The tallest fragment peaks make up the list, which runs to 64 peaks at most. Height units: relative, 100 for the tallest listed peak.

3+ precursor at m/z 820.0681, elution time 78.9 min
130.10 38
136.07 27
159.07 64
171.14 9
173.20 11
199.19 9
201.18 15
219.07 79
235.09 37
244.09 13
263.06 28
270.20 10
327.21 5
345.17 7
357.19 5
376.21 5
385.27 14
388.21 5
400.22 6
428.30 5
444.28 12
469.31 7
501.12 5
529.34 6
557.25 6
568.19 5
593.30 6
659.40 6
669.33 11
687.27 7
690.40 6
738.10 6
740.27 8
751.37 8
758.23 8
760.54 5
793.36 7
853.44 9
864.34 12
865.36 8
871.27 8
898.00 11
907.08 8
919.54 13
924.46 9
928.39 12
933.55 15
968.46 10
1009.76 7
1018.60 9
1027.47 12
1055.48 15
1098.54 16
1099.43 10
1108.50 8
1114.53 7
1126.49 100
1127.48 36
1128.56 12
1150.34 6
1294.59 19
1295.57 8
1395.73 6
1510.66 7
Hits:
#1 YVLTGRYDSAPATDGSGTALGWTV | 99%
Modifications: none | Theoretical neutral mass: 2457.1812 Da | Error: +0.5 ppm | Share of listed intensity explained: 60% | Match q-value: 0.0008 | Protein match: Streptavidin (P22629) | Organism: Streptomyces avidinii | Neutral mass: 2457.182 Da | Specificity: one end was not made by the enzyme | Residues the ladder does not order: Y1-V2, T4-R6, P11-A12, G15-T18, A19-W22, T23-V24
Peaks accounted for: 136.07 Imm-Y; 159.07 Imm-W; 219.07 y2; 235.09 a2; 263.06 b2; 376.21 b3; 557.25 y5-18; 690.40 b6; 853.44 b7; 898.00 b18-18^2+; 907.08 b18^2+; 933.55 b19-18^2+; 968.46 b8; 1018.60 b21-18^2+; 1027.47 b21^2+ or a9; 1055.48 b9; 1098.54 y22^2+ or a10; 1108.50 b10-18; 1126.49 b10; 1127.48 b10 isotope; 1294.59 b12; 1295.57 b12 isotope; 1395.73 b13; 1510.66 b14

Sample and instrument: Digestion was done with trypsin. MS instrument: Orbitrap Fusion | fragmentation: HCD. Fragments were measured at unit resolution, so match them within 0.5 m/z.